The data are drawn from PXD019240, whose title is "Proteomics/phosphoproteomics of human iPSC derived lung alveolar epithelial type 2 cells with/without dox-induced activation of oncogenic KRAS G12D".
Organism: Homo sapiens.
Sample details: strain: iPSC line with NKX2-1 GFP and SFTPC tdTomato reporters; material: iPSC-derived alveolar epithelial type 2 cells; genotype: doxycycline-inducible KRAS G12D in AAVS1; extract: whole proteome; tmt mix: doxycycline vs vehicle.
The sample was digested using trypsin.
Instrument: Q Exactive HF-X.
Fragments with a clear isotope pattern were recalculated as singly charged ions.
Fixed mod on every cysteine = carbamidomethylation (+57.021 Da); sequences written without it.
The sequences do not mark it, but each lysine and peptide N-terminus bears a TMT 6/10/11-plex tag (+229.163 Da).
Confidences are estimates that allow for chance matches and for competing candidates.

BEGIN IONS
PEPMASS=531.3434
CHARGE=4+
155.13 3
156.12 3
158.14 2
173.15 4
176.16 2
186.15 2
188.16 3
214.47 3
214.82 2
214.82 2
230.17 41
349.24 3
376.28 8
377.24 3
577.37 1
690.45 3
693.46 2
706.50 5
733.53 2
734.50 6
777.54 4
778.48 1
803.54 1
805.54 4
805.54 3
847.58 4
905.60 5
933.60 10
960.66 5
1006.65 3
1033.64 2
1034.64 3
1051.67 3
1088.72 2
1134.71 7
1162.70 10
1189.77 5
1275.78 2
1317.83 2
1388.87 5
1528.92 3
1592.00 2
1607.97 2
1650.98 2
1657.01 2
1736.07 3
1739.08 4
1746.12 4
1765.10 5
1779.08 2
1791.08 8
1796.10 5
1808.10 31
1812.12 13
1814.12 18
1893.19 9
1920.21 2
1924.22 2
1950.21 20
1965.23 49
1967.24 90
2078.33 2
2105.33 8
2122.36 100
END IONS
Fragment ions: [(376.28, "y1 +K"), (733.53, "y2 +K"), (847.58, "y3 +N"), (960.66, "y4 +L"), (1088.72, "y5 +Q"), (1189.77, "y6 +T"), (1317.83, "y7 +Q"), (1388.87, "y8 +A"), (1746.12, "y9 +K"), (377.24, "b1 +F"), (734.50, "b2 +K"), (805.54, "b3 +A"), (933.60, "b4 +Q"), (1034.64, "b5 +T"), (1162.70, "b6 +Q"), (1275.78, "b7 +L"), (349.24, "a1"), (706.50, "a2"), (777.54, "a3"), (905.60, "a4"), (1006.65, "a5"), (1134.71, "a6"), (2122.36, "parent"), (230.17, "tag ion")]
Candidate: FKAQTQLNKK (0.90)
Modifications: only the fixed ones
Molecular formula: C86[13C]16H172N20[15N]4O23
Calculated monoisotopic mass: 2121.3445 Da
Share of listed intensity explained: 43%
Bonds covered: 9 of 9
Source protein: DNA topoisomerase 2-beta (TOP2B, Q02880)
Protein positions: 438-447
Neutral mass: 2121.344 Da
Stretches of unproven order: none